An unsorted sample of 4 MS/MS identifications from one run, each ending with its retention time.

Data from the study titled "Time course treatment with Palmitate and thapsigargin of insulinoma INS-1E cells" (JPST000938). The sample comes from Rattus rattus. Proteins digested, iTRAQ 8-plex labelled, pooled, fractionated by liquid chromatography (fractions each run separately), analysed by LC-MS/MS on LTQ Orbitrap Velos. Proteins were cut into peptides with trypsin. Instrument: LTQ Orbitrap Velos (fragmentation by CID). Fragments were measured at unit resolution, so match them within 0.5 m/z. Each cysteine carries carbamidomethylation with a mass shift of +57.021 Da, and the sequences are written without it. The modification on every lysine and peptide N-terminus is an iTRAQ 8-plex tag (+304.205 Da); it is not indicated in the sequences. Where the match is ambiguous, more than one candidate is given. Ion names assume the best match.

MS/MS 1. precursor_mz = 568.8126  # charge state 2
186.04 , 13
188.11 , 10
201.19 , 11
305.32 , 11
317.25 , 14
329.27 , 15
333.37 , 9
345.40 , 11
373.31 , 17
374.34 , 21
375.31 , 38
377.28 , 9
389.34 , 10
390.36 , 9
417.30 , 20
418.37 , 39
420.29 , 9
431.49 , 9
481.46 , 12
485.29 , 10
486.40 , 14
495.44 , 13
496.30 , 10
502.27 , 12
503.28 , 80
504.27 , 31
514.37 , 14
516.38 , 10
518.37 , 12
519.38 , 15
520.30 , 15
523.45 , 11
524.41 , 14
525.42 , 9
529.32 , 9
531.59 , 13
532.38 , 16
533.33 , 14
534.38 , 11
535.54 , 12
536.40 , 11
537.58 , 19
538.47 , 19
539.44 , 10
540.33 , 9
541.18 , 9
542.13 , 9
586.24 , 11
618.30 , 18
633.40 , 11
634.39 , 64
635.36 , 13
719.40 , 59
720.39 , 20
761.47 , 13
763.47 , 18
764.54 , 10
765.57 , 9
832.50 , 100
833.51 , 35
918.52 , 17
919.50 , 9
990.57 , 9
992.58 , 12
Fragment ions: 374.34 is y3 +QAR, 503.28 is y4 +E, 618.30 is y5 +D, 719.40 is y6 +T, 418.37 is b1 +L, 519.38 is b2 +T, 634.39 is b3 +D, 763.47 is b4 +E, 485.29 is y4-H2O, 504.27 is y4 isotope, 635.36 is b3 isotope, 720.39 is y6 isotope, 764.54 is b4 isotope
Proposed sequence: LTDEQAR - 0.90
Retention time: 14.7 min

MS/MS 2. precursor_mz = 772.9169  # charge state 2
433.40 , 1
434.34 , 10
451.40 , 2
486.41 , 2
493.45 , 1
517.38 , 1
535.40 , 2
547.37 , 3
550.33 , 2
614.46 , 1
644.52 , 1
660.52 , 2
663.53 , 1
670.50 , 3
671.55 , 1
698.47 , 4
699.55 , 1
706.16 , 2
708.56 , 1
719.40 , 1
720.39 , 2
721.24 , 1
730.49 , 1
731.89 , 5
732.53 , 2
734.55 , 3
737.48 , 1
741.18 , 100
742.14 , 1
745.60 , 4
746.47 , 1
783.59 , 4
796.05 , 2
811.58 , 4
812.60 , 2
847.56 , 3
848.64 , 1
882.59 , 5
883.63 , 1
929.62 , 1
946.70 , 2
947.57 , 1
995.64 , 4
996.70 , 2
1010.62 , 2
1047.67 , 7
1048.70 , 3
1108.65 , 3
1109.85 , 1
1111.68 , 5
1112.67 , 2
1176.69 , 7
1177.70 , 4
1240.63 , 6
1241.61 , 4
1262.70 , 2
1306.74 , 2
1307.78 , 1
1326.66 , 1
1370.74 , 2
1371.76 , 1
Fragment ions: 734.55 is y6, 847.56 is y7 +L, 1010.62 is y8 +Y, 1111.68 is y9 +T, 434.34 is b1 +E, 698.47 is b3 +TY, 811.58 is b4 +L, 882.59 is b5 +A, 995.64 is b6 +I, 1108.65 is b7 +L, 547.37 is y9-H2O++, 670.50 is a3, 783.59 is a4, 699.55 is b3 isotope, 812.60 is b4 isotope, 848.64 is y7 isotope, 883.63 is b5 isotope, 996.70 is b6 isotope, 1109.85 is b7 isotope, 1112.67 is y9 isotope
Proposed sequence: ETYLAILM[Oxidation]DR - 0.99
Retention time: 55.0 min

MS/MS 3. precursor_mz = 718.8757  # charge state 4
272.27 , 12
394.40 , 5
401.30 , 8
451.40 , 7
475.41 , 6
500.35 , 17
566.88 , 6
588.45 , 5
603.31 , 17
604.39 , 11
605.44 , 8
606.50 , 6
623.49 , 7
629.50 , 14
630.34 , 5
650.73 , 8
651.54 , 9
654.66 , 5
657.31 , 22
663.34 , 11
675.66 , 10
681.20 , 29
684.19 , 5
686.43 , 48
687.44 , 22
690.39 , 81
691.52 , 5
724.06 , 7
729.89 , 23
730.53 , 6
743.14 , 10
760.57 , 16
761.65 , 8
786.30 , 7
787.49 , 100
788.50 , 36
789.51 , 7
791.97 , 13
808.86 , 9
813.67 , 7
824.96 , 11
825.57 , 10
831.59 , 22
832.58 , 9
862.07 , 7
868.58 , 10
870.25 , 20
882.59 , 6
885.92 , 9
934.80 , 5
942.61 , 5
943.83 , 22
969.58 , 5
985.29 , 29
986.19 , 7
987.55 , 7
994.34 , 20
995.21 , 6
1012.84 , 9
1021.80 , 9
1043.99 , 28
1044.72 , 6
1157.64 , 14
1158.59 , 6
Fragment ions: 272.27 is y2 +PR, 401.30 is y3 +E, 500.35 is y4 +V, 629.50 is y5 +E, 686.43 is y6 +G, 787.49 is y7 +T, 394.40 is y7++, 987.55 is y9 +TV, 1021.80 is y19++, 475.41 is b2 +GL, 588.45 is b3 +L, 760.57 is b5 +GD, 831.59 is b6 +A, 1157.64 is b9 +PND, 870.25 is b15++, 943.83 is b16++ +M[Oxidation], 994.34 is b17++ +T, 1043.99 is b18++ +V, 868.58 is y8-H2O, 969.58 is y9-H2O, 985.29 is b17-H2O++, 630.34 is y5 isotope, 687.44 is y6 isotope, 761.65 is b5 isotope, 788.50 is y7 isotope, 832.58 is b6 isotope, 1158.59 is b9 isotope
Proposed sequence: GLLGDAPNDPRGGTLM[Oxidation]TVTGEVEPR - 0.99
Retention time: 48.5 min

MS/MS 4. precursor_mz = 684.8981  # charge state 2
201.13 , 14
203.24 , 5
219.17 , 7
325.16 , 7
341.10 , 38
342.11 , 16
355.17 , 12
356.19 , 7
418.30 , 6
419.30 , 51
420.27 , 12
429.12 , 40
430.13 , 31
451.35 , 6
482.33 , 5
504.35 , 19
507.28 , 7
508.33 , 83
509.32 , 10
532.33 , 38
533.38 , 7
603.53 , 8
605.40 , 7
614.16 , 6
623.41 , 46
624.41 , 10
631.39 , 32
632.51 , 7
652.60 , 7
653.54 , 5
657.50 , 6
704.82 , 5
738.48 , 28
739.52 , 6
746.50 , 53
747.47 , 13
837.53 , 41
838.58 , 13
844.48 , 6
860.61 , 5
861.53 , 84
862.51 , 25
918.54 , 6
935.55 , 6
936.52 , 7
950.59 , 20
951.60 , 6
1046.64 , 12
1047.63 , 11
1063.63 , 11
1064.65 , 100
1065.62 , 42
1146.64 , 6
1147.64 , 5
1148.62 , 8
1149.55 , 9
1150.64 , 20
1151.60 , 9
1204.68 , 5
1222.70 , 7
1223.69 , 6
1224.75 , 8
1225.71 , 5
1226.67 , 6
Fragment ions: 451.35 is y1 +K, 508.33 is y2 +G, 623.41 is y3 +D, 738.48 is y4 +D, 837.53 is y5 +V, 950.59 is y6 +I, 419.30 is b1 +N, 532.33 is b2 +I, 631.39 is b3 +V, 746.50 is b4 +D, 861.53 is b5 +D, 918.54 is b6 +G, 605.40 is y3-H2O, 844.48 is b5-NH3, 504.35 is a2, 603.53 is a3, 420.27 is b1 isotope, 509.32 is y2 isotope, 533.38 is b2 isotope, 624.41 is y3 isotope, 632.51 is b3 isotope, 739.52 is y4 isotope, 747.47 is b4 isotope, 838.58 is y5 isotope, 862.51 is b5 isotope, 951.60 is y6 isotope
Proposed sequence: NIVDDGK - 0.99
Retention time: 25.2 min